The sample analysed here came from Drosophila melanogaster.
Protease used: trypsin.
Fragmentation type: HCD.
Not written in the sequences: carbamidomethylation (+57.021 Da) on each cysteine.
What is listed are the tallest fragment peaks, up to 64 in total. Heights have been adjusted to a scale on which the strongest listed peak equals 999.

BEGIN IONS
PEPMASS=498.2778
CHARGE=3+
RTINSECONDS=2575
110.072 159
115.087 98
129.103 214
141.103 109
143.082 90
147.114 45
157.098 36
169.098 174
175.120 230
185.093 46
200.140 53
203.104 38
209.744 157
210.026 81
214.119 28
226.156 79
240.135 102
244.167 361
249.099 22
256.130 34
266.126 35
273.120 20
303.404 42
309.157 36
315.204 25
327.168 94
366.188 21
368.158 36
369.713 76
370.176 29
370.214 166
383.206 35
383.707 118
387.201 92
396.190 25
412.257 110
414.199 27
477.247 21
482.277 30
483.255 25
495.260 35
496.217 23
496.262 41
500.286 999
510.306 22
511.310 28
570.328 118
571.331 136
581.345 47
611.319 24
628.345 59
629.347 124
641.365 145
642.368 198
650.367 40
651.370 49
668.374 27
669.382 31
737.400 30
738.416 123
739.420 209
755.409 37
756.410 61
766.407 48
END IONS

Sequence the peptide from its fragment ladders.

Taking the precursor at m/z 498.2778 with its charge of 3+, we get a neutral mass of 1491.812 Da.

y series | from C-terminus | start H2O + H+ (19.018):
y1 147.114: +128.096 = K
y2 244.167: +97.053 = P
y3 315.204: +71.037 = A
y4 412.257: +97.053 = P
y6 570.328: +158.071 = a gap that could be A + S, or G + T
y7 641.365: +71.037 = A
y8 738.416: +97.051 = P
Remainder from the last y ion to MH+: 754.40 = residues not identified by this step

b series, read from the N-terminus, starting from a proton (1.007):
b2 143.082: +142.075 = a gap consistent with A + A
b3 214.119: +71.037 = A
b ion 510.306: +296.187 = residues not identified by this step
b ion 581.345: +71.039 = A
b ion 668.374: +87.029 = S
b ion 755.409: +87.035 = S

Combined: [142.075 Da]A[296.187 Da]ASSPA[158.071 Da]PAPK. These steps give only the mass of each gap.

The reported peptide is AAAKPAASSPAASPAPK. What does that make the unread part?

Gap 142.075 -> AA (142.074)
Gap 296.187 -> KPA (296.185)
Gap 158.071 -> AS (158.069)
The peptide's calculated mass is 1491.805 Da.

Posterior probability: 0.99
Fragment annotation: 147.114 y1, 244.167 y2, 315.204 y3, 412.257 y4, 570.328 y6, 641.365 y7, 738.416 y8, 369.713 y8^2, 143.082 b2, 214.119 b3, 510.306 b6, 581.345 b7, 668.374 b8, 755.409 b9, 129.103 y1-H2O, 226.156 y2-H2O, 483.255 y11-H2O^2, 650.367 b8-H2O, 737.400 b9-H2O, 115.087 a2, 240.135 int(PAA), 256.130 int(SPA), 327.168 int(PAAS), 414.199 int(PAASS), 495.260 int(PAASPA)